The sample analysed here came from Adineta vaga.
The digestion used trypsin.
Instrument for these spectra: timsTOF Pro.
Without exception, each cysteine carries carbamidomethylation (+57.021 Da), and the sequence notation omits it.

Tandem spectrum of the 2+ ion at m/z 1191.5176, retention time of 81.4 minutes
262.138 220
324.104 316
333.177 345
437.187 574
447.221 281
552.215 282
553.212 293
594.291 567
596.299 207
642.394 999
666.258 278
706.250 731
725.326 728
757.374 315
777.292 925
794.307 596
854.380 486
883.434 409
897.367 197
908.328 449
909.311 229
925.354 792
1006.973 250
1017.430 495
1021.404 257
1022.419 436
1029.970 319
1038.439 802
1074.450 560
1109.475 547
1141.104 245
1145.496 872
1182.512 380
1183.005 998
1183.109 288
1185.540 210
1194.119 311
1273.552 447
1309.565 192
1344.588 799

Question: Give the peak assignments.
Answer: 262.138 is y2, 333.177 is y3, 447.221 is y4, 594.291 is y5, 725.326 is y6, 854.380 is y7, 1017.430 is y8, 1074.450 is y9, 1145.496 is y10, 1273.552 is y11, 1344.588 is y12, 1029.970 is y19²⁺, 324.104 is b2, 437.187 is b3, 552.215 is b4, 666.258 is b5, 794.307 is b7, 925.354 is b8, 1038.439 is b9, 1109.475 is b10, 706.250 is b6-NH3, 777.292 is b7-NH3, 908.328 is b8-NH3, 1021.404 is b9-NH3, 1182.512 is p-H2O²⁺, 1183.005 is p-NH3²⁺

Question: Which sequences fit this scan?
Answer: YCIDNGAMIAQAGYEMFNADK, probability 99%

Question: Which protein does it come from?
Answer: N(6)-L-threonylcarbamoyladenine synthase (EDS130_LOCUS9440, A0A814FS40, Adineta ricciae), residues 302 to 322; number of other genes with the same peptide: 4.